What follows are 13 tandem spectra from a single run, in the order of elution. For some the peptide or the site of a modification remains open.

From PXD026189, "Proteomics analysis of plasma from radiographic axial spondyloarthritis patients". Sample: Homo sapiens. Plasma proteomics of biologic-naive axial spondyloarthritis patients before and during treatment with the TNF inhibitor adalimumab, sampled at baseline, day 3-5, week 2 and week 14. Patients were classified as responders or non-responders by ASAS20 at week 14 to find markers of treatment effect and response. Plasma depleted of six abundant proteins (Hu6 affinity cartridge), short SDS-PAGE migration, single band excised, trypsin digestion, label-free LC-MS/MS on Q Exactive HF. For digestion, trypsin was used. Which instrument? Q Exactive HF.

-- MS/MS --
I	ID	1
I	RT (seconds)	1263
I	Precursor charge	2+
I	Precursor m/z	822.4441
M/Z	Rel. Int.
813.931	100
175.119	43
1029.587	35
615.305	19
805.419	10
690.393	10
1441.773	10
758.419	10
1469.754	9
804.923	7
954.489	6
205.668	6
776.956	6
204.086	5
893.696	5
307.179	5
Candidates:
* GLGC(+57.02)ARPNKPGVYVR, low
Marked peaks: 175.119 is y1; 690.393 is y6; 1029.587 is y9; 615.305 is b6; 954.489 is b9; 1469.754 is b14; 1441.773 is a14; 813.931 is precursor-NH3++

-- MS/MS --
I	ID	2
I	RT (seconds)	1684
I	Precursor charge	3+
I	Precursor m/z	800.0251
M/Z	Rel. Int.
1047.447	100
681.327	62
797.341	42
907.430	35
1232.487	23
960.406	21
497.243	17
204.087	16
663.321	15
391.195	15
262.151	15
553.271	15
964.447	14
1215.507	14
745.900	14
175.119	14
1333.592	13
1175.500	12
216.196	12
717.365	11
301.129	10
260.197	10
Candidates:
* RPGGEPSPEGTTGQSYNQ(+0.98)YSQ(+0.98)R, low
* RPGGEPSPEGTTGQSYN(+0.98)QYSQ(+0.98)R, very low
* RPGGEPSPEGTTGQSYN(+0.98)Q(+0.98)YSQR, very low
Source protein: Fibronectin (FN1, P02751); Protein positions: 2426-2447
Marked peaks (best match): 175.119 is y1; 391.195 is y3; 797.341 is y6; 960.406 is y7; 1047.447 is y8; 1175.500 is y9; 1333.592 is y11; 497.243 is b5; 681.327 is b7; 907.430 is b9; 964.447 is b10; 1215.507 is y10-NH3; 663.321 is b7-H2O

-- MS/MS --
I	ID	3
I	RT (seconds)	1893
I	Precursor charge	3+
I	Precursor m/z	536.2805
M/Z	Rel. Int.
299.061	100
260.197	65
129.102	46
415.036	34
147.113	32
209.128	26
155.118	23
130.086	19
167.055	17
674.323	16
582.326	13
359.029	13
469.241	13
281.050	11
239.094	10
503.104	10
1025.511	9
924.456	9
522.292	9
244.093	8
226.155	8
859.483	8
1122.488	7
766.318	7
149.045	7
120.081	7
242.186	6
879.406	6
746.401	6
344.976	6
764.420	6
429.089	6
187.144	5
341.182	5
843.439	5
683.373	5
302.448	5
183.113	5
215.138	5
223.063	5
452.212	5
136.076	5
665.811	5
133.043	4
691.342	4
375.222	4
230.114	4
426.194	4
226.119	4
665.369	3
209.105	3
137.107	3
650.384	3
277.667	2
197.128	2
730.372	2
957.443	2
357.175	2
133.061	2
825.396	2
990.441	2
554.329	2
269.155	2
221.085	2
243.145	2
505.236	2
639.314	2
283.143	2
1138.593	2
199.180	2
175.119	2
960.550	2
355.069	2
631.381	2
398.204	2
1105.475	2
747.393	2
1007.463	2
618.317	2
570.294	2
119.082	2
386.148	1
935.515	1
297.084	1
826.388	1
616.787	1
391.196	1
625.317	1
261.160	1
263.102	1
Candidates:
* (+26.02)-AKDQLTC(+57.02)NKFDLK, fairly high
Modifications: an acetaldehyde adduct on the N-terminus and carbamidomethylation on C7; Intensity explained: 48%; Source protein: Complement C3 (C3, P01024); Protein positions: 1352-1364
Marked peaks: 147.113 is y1; 260.197 is y2; 375.222 is y3; 522.292 is y4; 650.384 is y5; 764.420 is y6; 924.456 is y7; 1025.511 is y8; 1138.593 is y9; 691.342 is y11++; 226.155 is b2; 341.182 is b3; 469.241 is b4; 582.326 is b5; 683.373 is b6; 957.443 is b8; 674.323 is b11++; 129.102 is y1-H2O; 130.086 is y1-NH3; 242.186 is y2-H2O; 747.393 is y6-NH3; 625.317 is y10-NH3++; 209.128 is b2-NH3; 452.212 is b4-NH3; 226.119 is b4-H2O++; 665.369 is b6-H2O; 825.396 is b7-H2O; 665.811 is b11-NH3++; 554.329 is a5; 357.175 is internal-DQL; 391.196 is internal-KFD; 505.236 is internal-NKFD; 120.081 is Imm-F; 133.043 is Imm-C(cam)

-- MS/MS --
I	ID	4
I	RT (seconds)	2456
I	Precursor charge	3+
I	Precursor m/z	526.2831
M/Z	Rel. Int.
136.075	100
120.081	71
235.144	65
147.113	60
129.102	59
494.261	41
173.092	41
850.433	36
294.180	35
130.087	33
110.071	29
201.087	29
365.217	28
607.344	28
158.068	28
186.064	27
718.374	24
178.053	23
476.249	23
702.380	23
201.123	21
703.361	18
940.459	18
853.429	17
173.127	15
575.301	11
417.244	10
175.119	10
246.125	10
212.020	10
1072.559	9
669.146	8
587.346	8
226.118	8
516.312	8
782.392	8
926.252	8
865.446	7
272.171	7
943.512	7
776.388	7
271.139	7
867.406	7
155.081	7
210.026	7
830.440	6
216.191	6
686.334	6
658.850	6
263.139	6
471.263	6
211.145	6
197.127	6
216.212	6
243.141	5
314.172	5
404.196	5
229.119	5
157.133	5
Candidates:
* YVNKEIQN(+0.98)AVNGVK, fairly high
* YVNKEIQ(+0.98)NAVNGVK, very low
Modifications: deamidation on N8; Intensity explained: 39%; Source protein: Clusterin (CLU, P10909); Protein positions: 41-54
Marked peaks (best match): 147.113 is y1; 417.244 is y4; 516.312 is y5; 587.346 is y6; 294.180 is y6++; 702.380 is y7; 830.440 is y8; 943.512 is y9; 1072.559 is y10; 263.139 is b2; 129.102 is y1-H2O; 130.087 is y1-NH3; 235.144 is a2; 271.139 is internal-VNG; 136.075 is Imm-Y

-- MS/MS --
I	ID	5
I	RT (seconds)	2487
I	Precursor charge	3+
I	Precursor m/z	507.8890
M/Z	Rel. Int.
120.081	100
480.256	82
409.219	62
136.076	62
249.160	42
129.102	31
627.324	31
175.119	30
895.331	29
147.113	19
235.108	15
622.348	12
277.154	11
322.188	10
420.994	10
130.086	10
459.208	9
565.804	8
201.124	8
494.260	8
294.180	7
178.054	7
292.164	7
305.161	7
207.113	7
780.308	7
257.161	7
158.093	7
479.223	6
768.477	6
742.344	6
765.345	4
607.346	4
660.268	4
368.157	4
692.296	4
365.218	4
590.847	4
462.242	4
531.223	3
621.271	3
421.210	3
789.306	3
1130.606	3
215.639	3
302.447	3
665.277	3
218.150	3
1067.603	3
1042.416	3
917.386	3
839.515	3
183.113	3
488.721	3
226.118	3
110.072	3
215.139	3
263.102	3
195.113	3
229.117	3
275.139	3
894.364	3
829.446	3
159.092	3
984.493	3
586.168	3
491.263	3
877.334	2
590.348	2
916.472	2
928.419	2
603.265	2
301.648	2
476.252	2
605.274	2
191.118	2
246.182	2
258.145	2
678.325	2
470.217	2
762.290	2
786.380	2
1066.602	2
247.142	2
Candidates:
* YKEEN(+0.98)DDFASFR, fairly high
Modifications: deamidation on N5; Intensity explained: 60%; Source protein: Histidine-rich glycoprotein (HRG, P04196); Protein positions: 165-176
Marked peaks: 175.119 is y1; 322.188 is y2; 409.219 is y3; 480.256 is y4; 627.324 is y5; 742.344 is y6; 292.164 is b2; 421.210 is b3; 665.277 is b5; 780.308 is b6; 895.331 is b7; 1042.416 is b8; 158.093 is y1-NH3; 305.161 is y2-NH3; 462.242 is y4-H2O; 275.139 is b2-NH3; 762.290 is b6-H2O; 877.334 is b7-H2O; 207.113 is internal-SF-CO; 235.108 is internal-SF; 258.145 is internal-KE; 263.102 is internal-DF; 120.081 is Imm-F; 136.076 is Imm-Y

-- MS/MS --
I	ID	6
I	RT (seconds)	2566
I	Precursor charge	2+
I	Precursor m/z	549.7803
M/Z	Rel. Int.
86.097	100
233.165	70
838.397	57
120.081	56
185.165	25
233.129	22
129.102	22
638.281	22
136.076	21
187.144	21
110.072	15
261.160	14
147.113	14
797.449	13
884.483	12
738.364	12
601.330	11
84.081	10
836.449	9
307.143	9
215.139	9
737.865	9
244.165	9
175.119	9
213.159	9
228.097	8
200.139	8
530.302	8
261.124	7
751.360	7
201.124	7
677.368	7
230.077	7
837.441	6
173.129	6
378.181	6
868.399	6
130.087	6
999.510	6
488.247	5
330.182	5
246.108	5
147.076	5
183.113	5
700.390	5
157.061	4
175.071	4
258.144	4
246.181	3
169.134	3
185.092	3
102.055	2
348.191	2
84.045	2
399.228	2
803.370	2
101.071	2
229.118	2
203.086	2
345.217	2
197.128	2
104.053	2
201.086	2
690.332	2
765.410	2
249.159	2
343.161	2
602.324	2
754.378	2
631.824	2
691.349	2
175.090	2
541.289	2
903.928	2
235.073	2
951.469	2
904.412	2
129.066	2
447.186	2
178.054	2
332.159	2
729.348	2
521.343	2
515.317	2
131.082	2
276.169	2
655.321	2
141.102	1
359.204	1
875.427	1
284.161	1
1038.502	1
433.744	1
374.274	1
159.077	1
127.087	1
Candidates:
* FISSPM(+31.99)KEK, low
Marked peaks: 147.113 is y1; 751.360 is y6; 838.397 is y7; 261.160 is b2; 348.191 is b3; 129.102 is y1-H2O; 130.087 is y1-NH3; 258.144 is y2-H2O; 330.182 is b3-H2O; 233.165 is a2; 147.076 is internal-SS-CO; 157.061 is internal-SS-H2O; 173.129 is internal-IS-CO; 175.071 is internal-SS; 183.113 is internal-IS-H2O; 185.092 is internal-SP; 201.124 is internal-IS; 84.045 is Imm-E-H2O; 84.081 is Imm-K-NH3; 86.097 is Imm-L/I; 102.055 is Imm-E; 104.053 is Imm-M; 120.081 is Imm-F

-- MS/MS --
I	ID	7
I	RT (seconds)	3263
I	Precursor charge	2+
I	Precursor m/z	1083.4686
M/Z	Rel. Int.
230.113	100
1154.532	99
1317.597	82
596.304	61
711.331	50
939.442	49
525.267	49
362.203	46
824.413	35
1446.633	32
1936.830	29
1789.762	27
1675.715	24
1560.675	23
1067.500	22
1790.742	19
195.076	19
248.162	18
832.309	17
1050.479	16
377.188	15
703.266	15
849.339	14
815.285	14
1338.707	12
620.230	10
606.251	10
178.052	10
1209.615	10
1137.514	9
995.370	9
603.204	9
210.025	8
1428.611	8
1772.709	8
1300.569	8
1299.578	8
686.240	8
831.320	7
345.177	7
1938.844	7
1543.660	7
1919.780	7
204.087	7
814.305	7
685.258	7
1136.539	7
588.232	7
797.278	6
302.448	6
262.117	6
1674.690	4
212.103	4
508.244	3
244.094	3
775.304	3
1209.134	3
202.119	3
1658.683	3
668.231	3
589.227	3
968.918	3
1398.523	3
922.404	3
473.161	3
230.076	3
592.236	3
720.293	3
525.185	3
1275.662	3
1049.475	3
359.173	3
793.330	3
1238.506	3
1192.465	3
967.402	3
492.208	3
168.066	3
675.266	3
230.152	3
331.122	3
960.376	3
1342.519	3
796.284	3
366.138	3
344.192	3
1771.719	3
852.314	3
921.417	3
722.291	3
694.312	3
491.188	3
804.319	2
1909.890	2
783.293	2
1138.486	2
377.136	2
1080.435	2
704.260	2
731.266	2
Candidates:
* TQFNN(+0.98)NEYSQDLDAYNTK, fairly high
* TQFN(+0.98)NNEYSQDLDAYNTK, very low
Modifications: deamidation on N5; Intensity explained: 78%; Source protein: Apolipoprotein B-100 (APOB, P04114); Protein positions: 1985-2002
Marked peaks (best match): 248.162 is y2; 362.203 is y3; 525.267 is y4; 596.304 is y5; 711.331 is y6; 824.413 is y7; 939.442 is y8; 1067.500 is y9; 1154.532 is y10; 1317.597 is y11; 1446.633 is y12; 1560.675 is y13; 1675.715 is y14; 1789.762 is y15; 1936.830 is y16; 968.918 is y16++; 230.113 is b2; 606.251 is b5; 720.293 is b6; 849.339 is b7; 1342.519 is b11; 230.152 is y2-H2O; 344.192 is y3-H2O; 345.177 is y3-NH3; 508.244 is y4-NH3; 694.312 is y6-NH3; 922.404 is y8-NH3; 1050.479 is y9-NH3; 1137.514 is y10-NH3; 1299.578 is y11-H2O; 1300.569 is y11-NH3; 1428.611 is y12-H2O; 1543.660 is y13-NH3; 1658.683 is y14-NH3; 1771.719 is y15-H2O; 1772.709 is y15-NH3; 1919.780 is y16-NH3; 212.103 is b2-H2O; 359.173 is b3-H2O; 589.227 is b5-NH3; 703.266 is b6-NH3; 831.320 is b7-H2O; 832.309 is b7-NH3; 995.370 is b8-NH3; 202.119 is a2; 230.076 is internal-NN(+0.98); 244.094 is internal-NE; 262.117 is internal-FN; 331.122 is internal-SQD; 473.161 is internal-NN(+0.98)NE; 491.188 is internal-FNN(+0.98)N

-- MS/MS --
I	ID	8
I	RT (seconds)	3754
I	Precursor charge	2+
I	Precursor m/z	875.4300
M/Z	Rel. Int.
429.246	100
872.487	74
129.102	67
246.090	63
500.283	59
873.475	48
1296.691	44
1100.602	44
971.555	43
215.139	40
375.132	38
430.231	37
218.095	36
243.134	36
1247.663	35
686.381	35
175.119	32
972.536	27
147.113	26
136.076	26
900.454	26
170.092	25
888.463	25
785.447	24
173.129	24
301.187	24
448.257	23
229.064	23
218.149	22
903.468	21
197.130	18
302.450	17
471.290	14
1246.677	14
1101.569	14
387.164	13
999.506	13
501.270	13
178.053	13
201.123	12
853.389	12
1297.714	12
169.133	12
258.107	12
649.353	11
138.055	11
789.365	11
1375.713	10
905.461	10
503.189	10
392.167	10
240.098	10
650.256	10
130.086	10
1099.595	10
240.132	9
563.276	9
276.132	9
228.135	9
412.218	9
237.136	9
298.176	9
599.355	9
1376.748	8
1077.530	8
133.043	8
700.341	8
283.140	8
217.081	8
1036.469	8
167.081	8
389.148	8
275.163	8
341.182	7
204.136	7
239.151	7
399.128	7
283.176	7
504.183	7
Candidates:
* NMEQFQ(+0.98)VSVSVAPNAK, fairly high
Modifications: deamidation on Q6; Intensity explained: 49%; Source protein: Inter-alpha-trypsin inhibitor heavy chain H4 (ITIH4, Q14624); Protein positions: 124-139
Marked peaks: 147.113 is y1; 218.149 is y2; 429.246 is y4; 500.283 is y5; 599.355 is y6; 686.381 is y7; 785.447 is y8; 872.487 is y9; 971.555 is y10; 1100.602 is y11; 1247.663 is y12; 1375.713 is y13; 246.090 is b2; 375.132 is b3; 503.189 is b4; 650.256 is b5; 129.102 is y1-H2O; 130.086 is y1-NH3; 201.123 is y2-NH3; 412.218 is y4-NH3; 229.064 is b2-NH3; 218.095 is a2; 240.098 is internal-EQ-H2O; 258.107 is internal-EQ; 276.132 is internal-QF; 283.140 is internal-APN; 389.148 is internal-MEQ

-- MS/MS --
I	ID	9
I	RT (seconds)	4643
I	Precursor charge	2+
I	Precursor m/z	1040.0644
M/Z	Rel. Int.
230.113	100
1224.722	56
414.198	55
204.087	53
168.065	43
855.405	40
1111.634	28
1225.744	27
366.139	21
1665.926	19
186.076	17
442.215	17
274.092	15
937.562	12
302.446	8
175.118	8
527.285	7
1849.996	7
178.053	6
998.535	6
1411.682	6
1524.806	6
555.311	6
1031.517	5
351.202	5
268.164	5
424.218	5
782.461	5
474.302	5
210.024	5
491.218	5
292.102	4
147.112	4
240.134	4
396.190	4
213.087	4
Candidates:
* LSSPAVITDKVIPAC(+57.02)LPSPN, fairly high
Modifications: carbamidomethylation on C15; Intensity explained: 57%; Source protein: Plasminogen (PLG, P00747); Protein positions: 671-690; Peptide ends: one end was not made by the enzyme
Marked peaks: 230.113 is y2; 414.198 is y4; 527.285 is y5; 855.405 is y8; 1524.806 is y14; 555.311 is b6; 1111.634 is b11; 1224.722 is b12; 1665.926 is b16; 1849.996 is b18; 213.087 is y2-NH3; 396.190 is y4-H2O; 268.164 is internal-PAV; 442.215 is internal-IPAC(+57.02)

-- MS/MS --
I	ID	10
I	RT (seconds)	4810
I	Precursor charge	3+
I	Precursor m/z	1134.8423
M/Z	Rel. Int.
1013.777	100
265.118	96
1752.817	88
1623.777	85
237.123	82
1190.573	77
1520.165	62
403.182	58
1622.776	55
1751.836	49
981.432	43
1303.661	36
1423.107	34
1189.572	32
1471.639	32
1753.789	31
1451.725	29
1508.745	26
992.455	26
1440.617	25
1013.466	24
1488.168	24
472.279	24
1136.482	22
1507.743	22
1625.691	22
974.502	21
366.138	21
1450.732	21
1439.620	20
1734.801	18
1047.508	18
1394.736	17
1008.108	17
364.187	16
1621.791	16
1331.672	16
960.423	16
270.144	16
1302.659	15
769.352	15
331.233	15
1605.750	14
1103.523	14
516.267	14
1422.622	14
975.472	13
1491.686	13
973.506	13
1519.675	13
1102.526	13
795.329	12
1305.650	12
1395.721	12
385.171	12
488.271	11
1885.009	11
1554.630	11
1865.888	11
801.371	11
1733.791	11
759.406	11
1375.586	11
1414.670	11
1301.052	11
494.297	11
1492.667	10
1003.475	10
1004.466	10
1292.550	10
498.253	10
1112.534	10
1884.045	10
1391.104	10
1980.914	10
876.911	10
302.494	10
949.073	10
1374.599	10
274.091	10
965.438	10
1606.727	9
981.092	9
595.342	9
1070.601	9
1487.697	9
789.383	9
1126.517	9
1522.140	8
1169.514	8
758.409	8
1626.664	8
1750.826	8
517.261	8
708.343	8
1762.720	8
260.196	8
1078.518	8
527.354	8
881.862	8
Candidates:
* TYVPPPFSQDLFTFHADM(+15.99)C(+57.02)QSQNEELQ(+0.98)R, low
* TYVPPPFSQDLFTFHADM(+15.99)C(+57.02)QSQN(+0.98)EELQR, very low
* TYVPPPFSQDLFTFHADM(+15.99)C(+57.02)QSQ(+0.98)NEELQR, very low
Source protein: Afamin (AFM, P43652); Protein positions: 518-545
Marked peaks (best match): 789.383 is y6; 1004.466 is y8; 1292.550 is y10; 1554.630 is y12; 1762.720 is y14; 881.862 is y14++; 1301.052 is y21++; 1374.599 is y22++; 1423.107 is y23++; 1471.639 is y24++; 1520.165 is y25++; 1013.777 is y25+++; 265.118 is b2; 364.187 is b3; 1375.586 is y11-CH4SO; 1488.168 is y25-CH4SO++; 1622.776 is b14-H2O; 1623.777 is b14-NH3; 237.123 is a2

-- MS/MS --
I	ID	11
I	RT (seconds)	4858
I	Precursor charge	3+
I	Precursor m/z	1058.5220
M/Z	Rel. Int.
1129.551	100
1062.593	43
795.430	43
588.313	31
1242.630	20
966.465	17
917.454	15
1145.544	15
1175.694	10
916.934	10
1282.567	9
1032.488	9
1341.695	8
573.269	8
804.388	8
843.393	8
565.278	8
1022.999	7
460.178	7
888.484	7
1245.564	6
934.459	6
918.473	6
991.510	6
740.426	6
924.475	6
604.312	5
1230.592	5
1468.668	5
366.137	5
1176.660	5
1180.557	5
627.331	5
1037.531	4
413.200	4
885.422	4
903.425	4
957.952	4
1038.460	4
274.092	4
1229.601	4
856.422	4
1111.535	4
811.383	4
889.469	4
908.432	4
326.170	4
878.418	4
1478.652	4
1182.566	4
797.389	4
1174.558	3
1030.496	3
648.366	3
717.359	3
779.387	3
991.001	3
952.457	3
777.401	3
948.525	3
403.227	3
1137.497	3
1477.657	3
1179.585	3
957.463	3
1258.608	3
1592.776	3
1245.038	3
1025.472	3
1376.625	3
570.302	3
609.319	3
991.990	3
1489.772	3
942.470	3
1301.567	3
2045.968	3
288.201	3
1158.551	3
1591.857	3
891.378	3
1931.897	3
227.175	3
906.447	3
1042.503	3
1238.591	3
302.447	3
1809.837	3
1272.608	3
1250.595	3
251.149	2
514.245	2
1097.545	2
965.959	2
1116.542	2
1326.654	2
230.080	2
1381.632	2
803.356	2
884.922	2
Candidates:
* KKEVYM(+15.99)PSSIFQ(+0.98)DDFVIPDISEPGTWK, fairly high
Modifications: oxidation on M6 and deamidation on Q12; Intensity explained: 40%
Marked peaks: 588.313 is y5; 717.359 is y6; 804.388 is y7; 1032.488 is y9; 1129.551 is y10; 565.278 is y10++; 1242.630 is y11; 1341.695 is y12; 648.366 is b5; 1179.585 is b10; 1326.654 is b11; 843.393 is b14++; 916.934 is b15++; 1931.897 is b16; 966.465 is b16++; 1022.999 is b17++; 570.302 is y5-H2O; 1111.535 is y10-H2O; 777.401 is b6-H2O; 957.463 is b16-H2O++; 957.952 is b16-NH3++; 326.170 is internal-IPD; 413.200 is internal-PDIS

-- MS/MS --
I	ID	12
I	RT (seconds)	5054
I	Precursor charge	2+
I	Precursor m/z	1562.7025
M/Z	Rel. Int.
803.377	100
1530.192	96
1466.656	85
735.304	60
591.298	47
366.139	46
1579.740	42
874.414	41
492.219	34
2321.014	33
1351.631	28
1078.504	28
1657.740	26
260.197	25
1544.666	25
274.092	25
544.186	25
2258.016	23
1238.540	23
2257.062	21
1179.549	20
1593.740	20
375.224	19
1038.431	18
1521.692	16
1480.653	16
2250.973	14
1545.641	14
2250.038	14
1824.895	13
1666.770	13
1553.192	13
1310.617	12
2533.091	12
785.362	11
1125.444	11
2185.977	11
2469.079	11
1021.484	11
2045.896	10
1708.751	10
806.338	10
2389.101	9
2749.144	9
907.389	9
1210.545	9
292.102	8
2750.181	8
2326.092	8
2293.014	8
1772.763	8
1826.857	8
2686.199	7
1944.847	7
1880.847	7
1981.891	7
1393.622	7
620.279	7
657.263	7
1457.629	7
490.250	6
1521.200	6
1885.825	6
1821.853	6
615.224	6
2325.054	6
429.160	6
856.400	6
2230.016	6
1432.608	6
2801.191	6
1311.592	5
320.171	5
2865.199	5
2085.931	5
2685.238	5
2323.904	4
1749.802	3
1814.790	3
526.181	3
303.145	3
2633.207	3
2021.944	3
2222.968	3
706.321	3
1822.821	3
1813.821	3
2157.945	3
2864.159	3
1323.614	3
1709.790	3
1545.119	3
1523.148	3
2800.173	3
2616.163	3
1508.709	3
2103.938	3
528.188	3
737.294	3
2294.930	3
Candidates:
* YRGDQDATMSILDISM(+15.99)MTGFAPDTDDLK at M+1, fairly high
* YRGDQDATMSILDISMM(+15.99)TGFAPDTDDLK at M+1, very low
Modifications: oxidation on M16; Intensity explained: 73%; Source protein: Complement C3 (C3, P01024); Protein positions: 1392-1419
Marked peaks (best match): 260.197 is y2; 375.224 is y3; 490.250 is y4; 591.298 is y5; 706.321 is y6; 803.377 is y7; 874.414 is y8; 1021.484 is y9; 1078.504 is y10; 1179.549 is y11; 1457.629 is y13; 1544.666 is y14; 1657.740 is y15; 1772.763 is y16; 2389.101 is y22; 1480.653 is y27++; 320.171 is b2; 492.219 is b4; 620.279 is b5; 735.304 is b6; 806.338 is b7; 907.389 is b8; 1038.431 is b9; 1238.540 is b11; 1351.631 is b12; 1466.656 is b13; 1579.740 is b14; 1666.770 is b15; 1813.821 is b16; 1944.847 is b17; 2045.896 is b18; 2321.014 is b21; 2533.091 is b23; 2749.144 is b25; 1432.608 is b26++; 785.362 is y7-H2O; 856.400 is y8-H2O; 1593.740 is y15-CH4SO; 1821.853 is y17-CH4SO; 1981.891 is y18-NH3; 1393.622 is y26-H2O++; 303.145 is b2-NH3; 1749.802 is b16-CH4SO; 1880.847 is b17-CH4SO; 2185.977 is b20-CH4SO; 2616.163 is b24-H2O; 1210.545 is a11; 2293.014 is a21; 1530.192 is precursor-CH4SO++; 1553.192 is precursor-H2O++; 429.160 is internal-PDTD; 544.186 is internal-PDTDD

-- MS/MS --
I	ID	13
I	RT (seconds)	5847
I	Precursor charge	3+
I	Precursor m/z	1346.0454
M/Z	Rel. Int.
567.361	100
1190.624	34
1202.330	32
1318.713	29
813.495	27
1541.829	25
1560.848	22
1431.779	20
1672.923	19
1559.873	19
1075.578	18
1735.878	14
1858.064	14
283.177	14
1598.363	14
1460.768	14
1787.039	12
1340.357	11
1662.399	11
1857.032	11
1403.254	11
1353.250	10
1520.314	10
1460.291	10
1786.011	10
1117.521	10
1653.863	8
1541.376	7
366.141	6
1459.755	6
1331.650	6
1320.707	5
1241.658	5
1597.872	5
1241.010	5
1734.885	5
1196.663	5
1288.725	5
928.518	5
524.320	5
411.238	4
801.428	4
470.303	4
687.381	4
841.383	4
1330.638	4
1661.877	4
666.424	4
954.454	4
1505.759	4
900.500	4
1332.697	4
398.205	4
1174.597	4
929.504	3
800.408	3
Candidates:
* WEDPGKQLYNVEATSYALLALLQLKDFDFVPPVVR at M+1, medium
* WEDPGKQLYN(+0.98)VEATSYALLALLQLKDFDFVPPVVR, very low
Marked peaks (best match): 470.303 is y4; 567.361 is y5; 666.424 is y6; 813.495 is y7; 928.518 is y8; 1075.578 is y9; 1190.624 is y10; 1318.713 is y11; 1431.779 is y12; 1559.873 is y13; 1672.923 is y14; 1786.011 is y15; 1857.032 is y16; 1288.725 is y23++; 1353.250 is y24++; 1597.872 is y28++; 1661.877 is y29++; 1202.330 is y32+++; 841.383 is b7; 954.454 is b8; 1117.521 is b9; 1330.638 is b11; 1734.885 is b30++; 1541.829 is y13-H2O; 283.177 is internal-PGK; 524.320 is internal-PGKQL; 687.381 is internal-PGKQLY; 1331.650 is b11 M+1; 1598.363 is y28++ M+1